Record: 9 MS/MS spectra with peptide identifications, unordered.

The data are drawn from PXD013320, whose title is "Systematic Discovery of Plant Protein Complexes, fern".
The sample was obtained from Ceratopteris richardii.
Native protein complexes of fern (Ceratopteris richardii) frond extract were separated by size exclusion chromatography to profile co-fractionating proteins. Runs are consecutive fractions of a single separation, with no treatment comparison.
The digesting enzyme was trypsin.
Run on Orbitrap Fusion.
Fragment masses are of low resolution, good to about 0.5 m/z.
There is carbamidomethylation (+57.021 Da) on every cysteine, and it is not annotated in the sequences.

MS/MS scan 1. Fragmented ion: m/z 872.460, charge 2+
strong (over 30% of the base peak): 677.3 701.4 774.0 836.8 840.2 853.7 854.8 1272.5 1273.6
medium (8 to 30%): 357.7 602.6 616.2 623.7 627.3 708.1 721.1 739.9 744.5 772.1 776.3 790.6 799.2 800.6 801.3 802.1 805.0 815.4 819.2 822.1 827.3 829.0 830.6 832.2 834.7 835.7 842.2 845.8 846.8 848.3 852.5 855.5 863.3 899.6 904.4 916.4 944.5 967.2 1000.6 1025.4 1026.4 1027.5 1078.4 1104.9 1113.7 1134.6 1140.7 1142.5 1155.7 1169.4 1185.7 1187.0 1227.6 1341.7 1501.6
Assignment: GEGEVSGQTVVVQEVVK (0.99)
PTMs: none | Chemical formula: C74H126N20O28 | Explained intensity: 28% | Bonds covered: 8 of 16 | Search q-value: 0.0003 | Protein's organism: Ceratopteris richardii | Precursor neutral mass: 1742.905 Da
Interpreted peaks:
- 602.6: y5
- 701.4: y6
- 800.6: y7
- 899.6: y8
- 1000.6: y9
- 1185.7: y11
- 1272.5: y12
- 616.2: b7
- 744.5: b8
- 944.5: b10
- 1142.5: b12
- 827.3: b9-H2O
- 1025.4: b11-H2O
- 863.3: prec-H2O++
- 1273.6: y12 iso1

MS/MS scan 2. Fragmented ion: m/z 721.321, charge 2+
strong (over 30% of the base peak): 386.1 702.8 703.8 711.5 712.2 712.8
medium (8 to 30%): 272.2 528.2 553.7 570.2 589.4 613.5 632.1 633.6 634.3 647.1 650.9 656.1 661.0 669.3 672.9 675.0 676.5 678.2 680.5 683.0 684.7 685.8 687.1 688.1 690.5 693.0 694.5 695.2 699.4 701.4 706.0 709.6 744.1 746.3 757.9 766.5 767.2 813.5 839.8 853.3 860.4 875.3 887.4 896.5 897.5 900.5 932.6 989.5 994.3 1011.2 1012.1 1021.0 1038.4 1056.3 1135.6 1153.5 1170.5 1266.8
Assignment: GTNGTDSEFFNPR (0.99)
PTMs: none | Chemical formula: C61H88N18O23 | Explained intensity: 17% | Bonds covered: 5 of 12 | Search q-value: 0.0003 | Protein's organism: Ceratopteris richardii | Precursor neutral mass: 1440.627 Da
Interpreted peaks:
- 272.2: y2
- 386.1: y3
- 680.5: y5
- 896.5: y7
- 693.0: y12++
- 1056.3: b10
- 1170.5: b11
- 1153.5: b11-NH3
- 712.2: prec-H2O++
- 897.5: y7 iso1

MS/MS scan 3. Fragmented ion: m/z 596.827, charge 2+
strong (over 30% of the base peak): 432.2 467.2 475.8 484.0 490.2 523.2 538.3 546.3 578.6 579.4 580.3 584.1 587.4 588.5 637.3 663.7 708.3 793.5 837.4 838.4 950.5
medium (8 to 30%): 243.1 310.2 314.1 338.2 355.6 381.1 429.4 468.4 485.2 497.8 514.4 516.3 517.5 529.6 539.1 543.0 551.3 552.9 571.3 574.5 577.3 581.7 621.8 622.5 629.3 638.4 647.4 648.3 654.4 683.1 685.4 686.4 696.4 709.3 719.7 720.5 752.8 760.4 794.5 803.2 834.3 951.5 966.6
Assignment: ELIEAFEITK (0.99)
PTMs: none | Chemical formula: C55H89N11O18 | Explained intensity: 40% | Bonds covered: 5 of 9 | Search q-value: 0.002 | Protein's organism: Ceratopteris richardii | Precursor neutral mass: 1191.639 Da
Interpreted peaks:
- 490.2: y4
- 637.3: y5
- 708.3: y6
- 837.4: y7
- 950.5: y8
- 475.8: y8++
- 243.1: b2
- 485.2: b4
- 338.2: b3-H2O
- 467.2: b4-H2O
- 685.4: b6-H2O
- 587.4: prec-H2O++
- 468.4: b4-H2O iso1
- 638.4: y5 iso1
- 686.4: b6-H2O iso1
- 709.3: y6 iso1
- 838.4: y7 iso1
- 951.5: y8 iso1

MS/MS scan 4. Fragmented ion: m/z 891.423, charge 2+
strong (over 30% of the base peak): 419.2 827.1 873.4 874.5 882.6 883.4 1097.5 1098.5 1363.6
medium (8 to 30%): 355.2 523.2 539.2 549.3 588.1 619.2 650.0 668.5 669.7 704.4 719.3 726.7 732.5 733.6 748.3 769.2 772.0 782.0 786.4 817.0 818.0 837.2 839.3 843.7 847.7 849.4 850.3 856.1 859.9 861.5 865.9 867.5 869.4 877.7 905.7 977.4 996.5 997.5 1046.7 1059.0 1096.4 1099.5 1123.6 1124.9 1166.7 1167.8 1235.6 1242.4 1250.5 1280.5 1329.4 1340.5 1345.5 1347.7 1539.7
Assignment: QNSLLETFTEAEPM[+15.9949]R (0.99)
PTMs: oxidation on M14 | Chemical formula: C75H120N20O28S | Explained intensity: 28% | Bonds covered: 7 of 14 | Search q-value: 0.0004 | Protein's organism: Ceratopteris richardii | Precursor neutral mass: 1780.831 Da
Interpreted peaks:
- 419.2: y3
- 619.2: y5
- 748.3: y6
- 849.4: y7
- 996.5: y8
- 1097.5: y9
- 549.3: y9++
- 1539.7: y13
- 786.4: b7
- 1363.6: b12
- 539.2: b5-NH3
- 882.6: prec-H2O++
- 850.3: y7 iso1
- 997.5: y8 iso1
- 1098.5: y9 iso1

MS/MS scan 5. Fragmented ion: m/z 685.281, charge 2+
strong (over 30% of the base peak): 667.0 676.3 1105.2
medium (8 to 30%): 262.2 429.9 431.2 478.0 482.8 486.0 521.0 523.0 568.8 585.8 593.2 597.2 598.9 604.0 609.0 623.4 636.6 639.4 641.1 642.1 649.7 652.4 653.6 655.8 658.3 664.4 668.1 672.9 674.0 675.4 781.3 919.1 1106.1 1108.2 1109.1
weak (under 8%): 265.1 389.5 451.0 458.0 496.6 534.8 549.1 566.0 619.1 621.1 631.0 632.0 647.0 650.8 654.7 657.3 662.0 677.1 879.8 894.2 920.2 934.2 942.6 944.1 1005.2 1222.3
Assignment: YTGEDYYSESR (0.99)
PTMs: none | Chemical formula: C59H80N14O24 | Explained intensity: 28% | Bonds covered: 7 of 10 | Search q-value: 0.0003 | Protein's organism: Ceratopteris richardii | Precursor neutral mass: 1368.547 Da
Interpreted peaks:
- 478.0: y4
- 641.1: y5
- 919.1: y7
- 1105.2: y9
- 604.0: y10++
- 451.0: b4
- 566.0: b5
- 1108.2: b9
- 676.3: prec-H2O++
- 920.2: y7 iso1
- 1106.1: y9 iso1
- 1109.1: b9 iso1

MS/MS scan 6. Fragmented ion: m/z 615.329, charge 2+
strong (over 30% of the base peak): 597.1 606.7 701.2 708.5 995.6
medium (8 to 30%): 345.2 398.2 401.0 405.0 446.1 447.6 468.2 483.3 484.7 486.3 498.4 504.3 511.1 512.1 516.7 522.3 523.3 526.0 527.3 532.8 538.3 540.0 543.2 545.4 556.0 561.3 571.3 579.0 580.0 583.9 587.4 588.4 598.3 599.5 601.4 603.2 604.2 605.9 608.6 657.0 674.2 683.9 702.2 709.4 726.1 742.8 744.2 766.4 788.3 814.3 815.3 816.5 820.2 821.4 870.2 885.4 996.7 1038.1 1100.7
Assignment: YASSLYVTAVR (0.99)
PTMs: none | Chemical formula: C56H88N14O17 | Explained intensity: 33% | Bonds covered: 5 of 10 | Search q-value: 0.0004 | Protein's organism: Ceratopteris richardii | Precursor neutral mass: 1228.643 Da
Interpreted peaks:
- 345.2: y3
- 545.4: y5
- 708.5: y6
- 821.4: y7
- 995.6: y9
- 498.4: y9++
- 522.3: b5
- 885.4: b8
- 527.3: y5-H2O
- 504.3: b5-H2O
- 766.4: b7-H2O
- 606.7: prec-H2O++
- 709.4: y6 iso1
- 996.7: y9 iso1

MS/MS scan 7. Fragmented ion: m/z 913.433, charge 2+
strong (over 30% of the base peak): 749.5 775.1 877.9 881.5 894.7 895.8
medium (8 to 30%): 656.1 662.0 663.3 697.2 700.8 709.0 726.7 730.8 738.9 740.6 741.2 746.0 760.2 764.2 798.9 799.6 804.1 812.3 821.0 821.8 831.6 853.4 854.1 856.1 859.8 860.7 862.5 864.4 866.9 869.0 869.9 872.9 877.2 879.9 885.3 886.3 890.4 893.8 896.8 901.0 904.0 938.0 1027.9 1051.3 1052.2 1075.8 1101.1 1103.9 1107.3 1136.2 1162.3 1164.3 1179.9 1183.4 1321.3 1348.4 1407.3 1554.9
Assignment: FRDDIQPYEALDESK (0.90)
PTMs: none | Chemical formula: C80H120N20O29 | Explained intensity: 4% | Bonds covered: 1 of 14 | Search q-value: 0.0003 | Protein's organism: Ceratopteris richardii | Precursor neutral mass: 1824.851 Da
Interpreted peaks:
- 775.1: b6

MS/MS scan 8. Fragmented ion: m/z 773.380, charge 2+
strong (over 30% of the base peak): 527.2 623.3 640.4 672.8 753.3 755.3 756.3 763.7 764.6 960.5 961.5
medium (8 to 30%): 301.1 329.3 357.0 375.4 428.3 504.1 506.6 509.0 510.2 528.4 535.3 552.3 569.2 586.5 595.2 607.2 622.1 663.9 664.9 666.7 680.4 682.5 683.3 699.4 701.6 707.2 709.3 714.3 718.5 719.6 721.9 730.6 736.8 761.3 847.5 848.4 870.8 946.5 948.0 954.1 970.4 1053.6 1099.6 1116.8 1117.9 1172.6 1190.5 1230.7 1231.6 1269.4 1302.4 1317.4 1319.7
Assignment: NSNNGVLEDVELSR (0.99)
PTMs: none | Chemical formula: C62H104N20O26 | Explained intensity: 31% | Bonds covered: 7 of 13 | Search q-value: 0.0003 | Protein's organism: Ceratopteris richardii | Precursor neutral mass: 1544.745 Da
Interpreted peaks:
- 375.4: y3
- 718.5: y6
- 847.5: y7
- 960.5: y8
- 1116.8: y10
- 1230.7: y11
- 672.8: y12++
- 586.5: b6
- 699.4: b7
- 682.5: b7-NH3
- 764.6: prec-H2O++
- 848.4: y7 iso1
- 961.5: y8 iso1
- 1231.6: y11 iso1

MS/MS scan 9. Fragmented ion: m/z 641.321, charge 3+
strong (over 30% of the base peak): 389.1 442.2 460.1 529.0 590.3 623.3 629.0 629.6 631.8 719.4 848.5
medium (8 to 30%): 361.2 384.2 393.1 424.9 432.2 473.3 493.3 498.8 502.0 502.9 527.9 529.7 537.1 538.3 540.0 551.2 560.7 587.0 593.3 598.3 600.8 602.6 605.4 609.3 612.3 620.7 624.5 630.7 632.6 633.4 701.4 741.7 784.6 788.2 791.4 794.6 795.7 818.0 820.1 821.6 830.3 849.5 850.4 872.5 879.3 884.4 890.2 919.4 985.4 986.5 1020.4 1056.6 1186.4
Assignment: EPIEHGINLAEESVQEK (0.99)
PTMs: none | Chemical formula: C82H132N22O31 | Explained intensity: 24% | Bonds covered: 5 of 16 | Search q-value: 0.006 | Protein's organism: Ceratopteris richardii | Precursor neutral mass: 1920.941 Da
Interpreted peaks:
- 590.3: y5
- 719.4: y6
- 848.5: y7
- 919.4: y8
- 460.1: y8++
- 389.1: b7++
- 602.6: b11++
- 701.4: y6-H2O or b13-H2O++
- 849.5: y7 iso1